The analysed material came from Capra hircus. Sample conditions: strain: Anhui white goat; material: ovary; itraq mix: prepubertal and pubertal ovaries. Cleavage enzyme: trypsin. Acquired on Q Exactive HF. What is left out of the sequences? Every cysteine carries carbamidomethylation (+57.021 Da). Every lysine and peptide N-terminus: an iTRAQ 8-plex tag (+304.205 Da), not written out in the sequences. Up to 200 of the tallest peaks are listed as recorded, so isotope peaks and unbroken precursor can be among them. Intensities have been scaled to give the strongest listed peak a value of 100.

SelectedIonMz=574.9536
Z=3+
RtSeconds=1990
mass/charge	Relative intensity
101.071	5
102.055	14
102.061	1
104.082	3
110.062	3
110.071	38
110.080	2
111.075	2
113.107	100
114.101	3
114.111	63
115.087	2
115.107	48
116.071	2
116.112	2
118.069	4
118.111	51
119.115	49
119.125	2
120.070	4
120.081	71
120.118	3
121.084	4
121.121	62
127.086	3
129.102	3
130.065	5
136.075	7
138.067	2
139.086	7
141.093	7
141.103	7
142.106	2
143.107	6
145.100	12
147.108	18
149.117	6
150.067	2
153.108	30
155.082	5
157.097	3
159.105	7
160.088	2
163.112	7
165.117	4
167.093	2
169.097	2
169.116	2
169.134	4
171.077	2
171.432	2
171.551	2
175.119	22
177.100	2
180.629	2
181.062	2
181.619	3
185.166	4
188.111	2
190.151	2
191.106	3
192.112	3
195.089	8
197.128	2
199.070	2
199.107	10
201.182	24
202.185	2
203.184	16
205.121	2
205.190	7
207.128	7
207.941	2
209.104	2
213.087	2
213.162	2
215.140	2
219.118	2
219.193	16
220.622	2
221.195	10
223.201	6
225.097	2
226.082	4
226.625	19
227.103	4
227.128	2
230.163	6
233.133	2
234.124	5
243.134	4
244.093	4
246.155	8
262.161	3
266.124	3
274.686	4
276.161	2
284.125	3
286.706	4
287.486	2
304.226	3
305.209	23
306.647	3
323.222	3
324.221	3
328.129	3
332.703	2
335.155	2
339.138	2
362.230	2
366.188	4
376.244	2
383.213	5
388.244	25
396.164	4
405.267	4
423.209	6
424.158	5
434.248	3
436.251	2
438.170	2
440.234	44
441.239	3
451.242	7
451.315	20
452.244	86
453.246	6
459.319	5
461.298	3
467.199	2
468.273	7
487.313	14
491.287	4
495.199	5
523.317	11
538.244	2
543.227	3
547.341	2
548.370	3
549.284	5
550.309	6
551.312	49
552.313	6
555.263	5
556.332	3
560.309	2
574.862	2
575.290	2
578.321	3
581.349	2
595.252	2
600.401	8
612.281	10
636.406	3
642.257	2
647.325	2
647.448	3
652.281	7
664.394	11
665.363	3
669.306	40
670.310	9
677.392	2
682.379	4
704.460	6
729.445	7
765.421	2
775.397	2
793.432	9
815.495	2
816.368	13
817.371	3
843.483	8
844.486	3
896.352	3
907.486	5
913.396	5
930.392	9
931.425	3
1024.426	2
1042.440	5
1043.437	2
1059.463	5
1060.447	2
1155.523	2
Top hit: M(ox)VLENFGGDGHAR
Assignment confidence: very high
Modified residues: oxidation on M1
Theoretical neutral mass: 1721.8462 Da
Precursor mass error: -4.2 ppm
Explained intensity: 58%
Bond coverage: 12 of 12
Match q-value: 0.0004
Residues the ladder does not order: none
Peak annotations: 102.055 immonium E | 110.071 immonium H | 111.075 immonium H iso1 | 113.107 reporter | 114.111 reporter | 115.107 reporter | 116.112 reporter | 118.111 reporter | 119.115 reporter | 120.118 reporter | 121.121 reporter | 175.119 y1 | 192.112 y3++ | 209.104 int(HA) | 220.622 y4++ | 226.082 int(EN-H2O) | 243.134 int(LE) | 244.093 int(EN) | 246.155 y2 | 266.124 int(GHA) | 305.209 cleaved tag | 306.647 y6++ | 335.155 y7++ | 366.188 y3-NH3 | 383.213 y3 | 423.209 y4-NH3 | 440.234 y4 | 441.239 y4 iso1 | 452.244 b1 | 453.246 b1 iso1 | 487.313 b2-CH4SO | 523.317 a2 | 538.244 y5-NH3 | 551.312 b2 | 552.313 b2 iso1 | 555.263 y5 | 595.252 y6-NH3 | 600.401 b3-CH4SO | 612.281 y6 | 636.406 a3 | 652.281 y7-NH3 | 664.394 b3 | 669.306 y7 | 670.310 y7 iso1 | 729.445 b4-CH4SO | 793.432 b4 | 816.368 y8 | 817.371 y8 iso1 | 843.483 b5-CH4SO | 844.486 b5-CH4SO iso1 | 907.486 b5 | 913.396 y9-NH3 | 1042.440 y10-NH3 | 1043.437 y10-NH3 iso1 | 1059.463 y10 | 1155.523 y11-NH3